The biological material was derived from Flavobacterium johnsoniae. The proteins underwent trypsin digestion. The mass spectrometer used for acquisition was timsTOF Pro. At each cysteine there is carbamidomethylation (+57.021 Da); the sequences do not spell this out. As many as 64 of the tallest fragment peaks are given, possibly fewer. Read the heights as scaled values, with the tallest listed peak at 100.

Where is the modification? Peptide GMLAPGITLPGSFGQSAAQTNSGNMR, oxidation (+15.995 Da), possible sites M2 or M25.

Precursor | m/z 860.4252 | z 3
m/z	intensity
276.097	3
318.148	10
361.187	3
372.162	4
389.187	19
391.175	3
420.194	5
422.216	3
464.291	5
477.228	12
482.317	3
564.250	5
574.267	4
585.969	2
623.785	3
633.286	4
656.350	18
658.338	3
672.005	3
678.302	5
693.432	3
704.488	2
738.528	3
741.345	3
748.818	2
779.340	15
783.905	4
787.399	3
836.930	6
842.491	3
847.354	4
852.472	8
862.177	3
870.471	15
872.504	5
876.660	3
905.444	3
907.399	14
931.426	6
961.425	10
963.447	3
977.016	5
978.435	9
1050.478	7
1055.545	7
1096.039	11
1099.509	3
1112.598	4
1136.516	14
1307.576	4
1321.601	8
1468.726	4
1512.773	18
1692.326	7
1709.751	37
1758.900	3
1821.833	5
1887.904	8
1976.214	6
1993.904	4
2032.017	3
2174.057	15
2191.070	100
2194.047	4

site: M2 | peptide: GM[Oxidation]LAPGITLPGSFGQSAAQTNSGNMR. A modification at M2 accounts for b4 at 389.187, y17 at 1709.751 and y22 at 2191.070, whereas one at M25 does not.

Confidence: 90%
Peak identities:
| m/z | ion |
|---|---|
| 2191.07 | y22 |
| 1709.75 | y17 |
| 389.19 | b4 |
| 1512.77 | b16-H2O |
| 656.35 | b7 |
| 2174.06 | y22-NH3 |
| 870.47 | b9 |
| 779.34 | y7 |
| 907.40 | y8 |
| 1136.52 | y11 |
| 477.23 | y4 |
| 1096.04 | y22²⁺ |
| 961.43 | y9-NH3 |
| 318.15 | b3 |
| 978.44 | y9 |
| 1321.60 | y13 |
| 852.47 | b9-H2O |
| 678.30 | y6 |
| 564.25 | y5 |
| 420.19 | y3 |
| 574.27 | int PGSFGQ |
| 623.79 | y12-H2O²⁺ |